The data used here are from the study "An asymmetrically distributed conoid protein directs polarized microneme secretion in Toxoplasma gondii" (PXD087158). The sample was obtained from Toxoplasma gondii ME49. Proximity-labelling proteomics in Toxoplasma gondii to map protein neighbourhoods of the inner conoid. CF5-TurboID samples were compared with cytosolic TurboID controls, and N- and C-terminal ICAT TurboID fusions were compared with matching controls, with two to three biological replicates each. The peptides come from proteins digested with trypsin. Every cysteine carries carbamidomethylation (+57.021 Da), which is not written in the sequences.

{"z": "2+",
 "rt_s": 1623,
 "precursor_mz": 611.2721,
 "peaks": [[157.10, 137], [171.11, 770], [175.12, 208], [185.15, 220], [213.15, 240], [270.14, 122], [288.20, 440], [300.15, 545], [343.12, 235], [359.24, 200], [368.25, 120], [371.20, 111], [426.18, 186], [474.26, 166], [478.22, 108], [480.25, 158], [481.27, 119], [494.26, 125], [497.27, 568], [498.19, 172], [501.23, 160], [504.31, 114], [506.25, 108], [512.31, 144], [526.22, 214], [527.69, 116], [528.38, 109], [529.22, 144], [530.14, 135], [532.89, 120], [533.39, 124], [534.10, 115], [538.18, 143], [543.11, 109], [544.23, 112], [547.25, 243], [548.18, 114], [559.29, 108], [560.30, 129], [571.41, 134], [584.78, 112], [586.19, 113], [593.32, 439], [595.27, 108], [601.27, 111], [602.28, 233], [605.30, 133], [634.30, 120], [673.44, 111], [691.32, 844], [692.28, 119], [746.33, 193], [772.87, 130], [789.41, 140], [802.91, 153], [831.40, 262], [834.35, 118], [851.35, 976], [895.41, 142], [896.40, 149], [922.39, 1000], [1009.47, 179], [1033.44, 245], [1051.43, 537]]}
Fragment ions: y1 = 175.12; y2 = 288.20; y3 = 359.24; y4 = 474.26; y5 = 634.30; y6 = 691.32; y7 = 851.35; y7²⁺ = 426.18; y8 = 922.39; y9 = 1051.43; y9²⁺ = 526.22; b2 = 171.11; b3 = 300.15; b4 = 371.20; y9-H2O = 1033.44
Proposed sequence: GIEACGCDALR
Confidence: confident, 99%
Precursor mass error: +1.5 ppm
Backbone bonds with an ion: 9 of 10
Source protein: valine--tRNA ligase (TGME49_253290, S8FAP5)
Residues: 692-702
Protein's organism: Toxoplasma gondii
Order not shown by the fragments: G1-I2